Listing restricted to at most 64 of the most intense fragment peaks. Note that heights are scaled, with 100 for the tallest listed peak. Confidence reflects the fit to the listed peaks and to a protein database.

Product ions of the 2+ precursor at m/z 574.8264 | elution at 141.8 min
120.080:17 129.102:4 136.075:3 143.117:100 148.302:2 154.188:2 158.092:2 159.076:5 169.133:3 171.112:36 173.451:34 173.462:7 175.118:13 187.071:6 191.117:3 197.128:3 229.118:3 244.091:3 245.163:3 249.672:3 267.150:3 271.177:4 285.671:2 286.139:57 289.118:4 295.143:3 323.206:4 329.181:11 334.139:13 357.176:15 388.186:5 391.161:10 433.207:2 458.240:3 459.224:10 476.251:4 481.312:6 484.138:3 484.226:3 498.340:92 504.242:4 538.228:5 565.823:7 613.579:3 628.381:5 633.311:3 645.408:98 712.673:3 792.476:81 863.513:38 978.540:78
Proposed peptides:
  GIDAFFPILR 0.99
Molecular formula: C56H85N13O13
Calculated monoisotopic mass: 1147.6390 Da
Mass error: -0.6 ppm
Explained intensity: 85%
Source protein: Glycerate kinase (CLOSTASPAR_04276, C0D4T0)
Observed mass: 1147.638 Da
Peak labels: 175.118 = y1; 498.340 = y4; 645.408 = y5; 323.206 = y5 2+; 792.476 = y6; 863.513 = y7; 978.540 = y8; 171.112 = b2; 286.139 = b3; 357.176 = b4; 504.242 = b5; 158.092 = y1-NH3; 271.177 = y2-NH3; 481.312 = y4-NH3; 628.381 = y5-NH3; 143.117 = a2; 329.181 = a4; 476.251 = a5; 565.823 = precursor-H2O 2+; 159.076 = DA-CO internal; 187.071 = DA internal; 229.118 = ID internal; 267.150 = FF-CO internal; 295.143 = FF internal; 334.139 = DAF internal; 120.080 = F immonium

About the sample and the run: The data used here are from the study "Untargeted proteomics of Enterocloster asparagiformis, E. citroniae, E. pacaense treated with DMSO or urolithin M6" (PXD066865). Experimental condition: material: cell lysate; treatment: vehicle (DMSO); time: 4 h. For digestion, trypsin was used. The instrument in this experiment was Orbitrap Fusion.